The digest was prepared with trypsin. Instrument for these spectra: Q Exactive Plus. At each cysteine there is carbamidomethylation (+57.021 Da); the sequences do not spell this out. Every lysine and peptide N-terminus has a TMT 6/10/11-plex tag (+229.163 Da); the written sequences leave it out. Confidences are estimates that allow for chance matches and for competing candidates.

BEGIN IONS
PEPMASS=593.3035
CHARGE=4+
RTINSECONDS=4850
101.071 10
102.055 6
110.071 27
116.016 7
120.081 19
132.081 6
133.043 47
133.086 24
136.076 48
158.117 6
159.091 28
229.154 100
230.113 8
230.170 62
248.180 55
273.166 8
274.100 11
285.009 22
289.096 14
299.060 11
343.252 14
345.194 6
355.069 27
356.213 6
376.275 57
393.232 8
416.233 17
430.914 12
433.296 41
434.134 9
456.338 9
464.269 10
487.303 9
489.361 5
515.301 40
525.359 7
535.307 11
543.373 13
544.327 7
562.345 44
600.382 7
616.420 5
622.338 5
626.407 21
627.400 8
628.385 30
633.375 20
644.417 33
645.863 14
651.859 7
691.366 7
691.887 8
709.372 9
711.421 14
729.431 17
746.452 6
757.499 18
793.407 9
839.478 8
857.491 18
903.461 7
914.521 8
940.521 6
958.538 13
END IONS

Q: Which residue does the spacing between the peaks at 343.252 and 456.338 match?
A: The difference is 113.086, which corresponds to leucine or isoleucine (L/I), residue mass 113.084.

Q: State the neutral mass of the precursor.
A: That works out to 2369.185 Da: (m/z − 1.00728) × 4.

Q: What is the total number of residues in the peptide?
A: Number of residues: 17.

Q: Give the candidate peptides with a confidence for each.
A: {"LLSTLCSADVCQCAEGK": "99%"}

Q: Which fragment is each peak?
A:
  230.170 cleaved tag
  376.275 y1
  133.043 C(cam) immonium
  433.296 y2
  644.417 b4
  626.407 b4-H2O
  633.375 y4
  757.499 b5
  343.252 b1
  543.373 b3
  101.071 Q immonium
  793.407 y5
  434.134 CSAD internal
  456.338 b2
  544.327 y3-H2O
  525.359 b3-H2O
  903.461 y6-H2O
  102.055 E immonium
  616.420 a4